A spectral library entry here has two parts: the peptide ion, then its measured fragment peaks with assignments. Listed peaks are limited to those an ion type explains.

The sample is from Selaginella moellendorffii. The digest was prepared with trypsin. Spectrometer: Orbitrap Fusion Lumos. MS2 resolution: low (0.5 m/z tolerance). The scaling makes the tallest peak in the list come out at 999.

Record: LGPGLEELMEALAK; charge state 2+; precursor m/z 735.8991
410.4	34	a5
438.4	40	b5
531.4	28	y5
567.6	29	b6
651.1	999	y12++
662.6	86	y6
678.6	29	b7-H2O
679.7	170	y13++
696.5	43	b7
726.9	126	precursor-H2O++
775.6	65	y7
904.7	129	y8
905.7	45	y8 13C
1033.8	252	y9
1034.8	70	y9 13C
1069.7	33	b10
1122.9	34	b11-H2O
1140.8	33	b11
1146.9	48	y10
1203.9	31	y11
1254.0	39	b12
Reliability: 0.99